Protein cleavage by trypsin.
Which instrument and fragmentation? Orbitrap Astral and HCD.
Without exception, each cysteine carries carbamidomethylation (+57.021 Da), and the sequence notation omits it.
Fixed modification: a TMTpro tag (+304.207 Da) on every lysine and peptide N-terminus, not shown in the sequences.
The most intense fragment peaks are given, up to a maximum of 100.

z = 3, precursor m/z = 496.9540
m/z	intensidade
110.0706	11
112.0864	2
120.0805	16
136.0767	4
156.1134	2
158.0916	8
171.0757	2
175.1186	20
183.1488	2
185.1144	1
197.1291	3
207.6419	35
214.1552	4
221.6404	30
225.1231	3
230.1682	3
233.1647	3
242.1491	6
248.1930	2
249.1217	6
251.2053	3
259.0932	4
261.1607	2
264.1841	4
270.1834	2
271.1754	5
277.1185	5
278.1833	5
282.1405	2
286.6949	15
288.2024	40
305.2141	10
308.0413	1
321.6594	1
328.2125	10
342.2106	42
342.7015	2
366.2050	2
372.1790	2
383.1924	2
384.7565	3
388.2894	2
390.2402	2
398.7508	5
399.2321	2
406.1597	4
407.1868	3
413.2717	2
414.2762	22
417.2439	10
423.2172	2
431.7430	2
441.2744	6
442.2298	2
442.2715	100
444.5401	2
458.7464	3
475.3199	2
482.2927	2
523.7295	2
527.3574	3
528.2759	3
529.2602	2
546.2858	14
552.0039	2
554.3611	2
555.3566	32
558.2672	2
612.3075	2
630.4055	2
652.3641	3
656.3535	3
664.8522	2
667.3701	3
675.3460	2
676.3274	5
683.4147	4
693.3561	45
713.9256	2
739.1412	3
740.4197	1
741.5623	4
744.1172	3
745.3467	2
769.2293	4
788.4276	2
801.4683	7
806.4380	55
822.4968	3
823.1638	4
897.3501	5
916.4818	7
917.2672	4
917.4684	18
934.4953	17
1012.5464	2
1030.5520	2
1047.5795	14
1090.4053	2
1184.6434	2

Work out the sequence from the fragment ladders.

The 3+ precursor at m/z 496.9540 corresponds to a neutral mass of 1487.840 Da.

Here is the y series, read from the C-terminus and starting from water plus a proton (19.018):
y1 175.1186: +156.1008 = R
y2 288.2024: +113.0838 = L/I
y3 417.2439: +129.0415 = E
y4 546.2858: +129.0419 = E
y5 693.3561: +147.0703 = F
y6 806.4380: +113.0819 = L/I
y7 934.4953: +128.0573 = Q
y8 1047.5795: +113.0842 = L/I
Remainder from the last y ion to MH+: 441.27 = H with the terminal +304.21

The b ions, taken from the N-terminus, build up from a proton (1.007):
b1 442.2715: +441.2642 = H with the terminal +304.21
b2 555.3566: +113.0851 = L/I
b3 683.4147: +128.0581 = Q

HLQLFEELR is the matched peptide, and its calculated mass is 1487.842 Da. The masses do not tell L from I, so that choice is not read from the ladders.

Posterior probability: 99%
Annotated peaks: 110.0706: imm. H, 112.0864: imm. R-NH3, 120.0805: imm. F, 158.0916: y1-NH3, 175.1186: y1, 214.1552: int(LQ-CO), 221.6404: b1++, 233.1647: int(LF-CO), 242.1491: int(LQ), 249.1217: int(FE-CO), 259.0932: int(EE), 261.1607: int(LF), 271.1754: y2-NH3, 277.1185: int(FE), 278.1833: b2++, 288.2024: y2, 305.2141: intact tag, 342.2106: b3++, 390.2402: b4-NH3++, 398.7508: b4++, 399.2321: y3-H2O, 406.1597: int(FEE), 414.2762: a1, 417.2439: y3, 442.2715: b1, 458.7464: y7-H2O++, 527.3574: a2, 528.2759: y4-H2O, 529.2602: y4-NH3, 546.2858: y4, 555.3566: b2, 675.3460: y5-H2O, 676.3274: y5-NH3, 683.4147: b3, 693.3561: y5, 788.4276: y6-H2O, 806.4380: y6, 916.4818: y7-H2O, 917.4684: y7-NH3, 934.4953: y7, 1030.5520: y8-NH3, 1047.5795: y8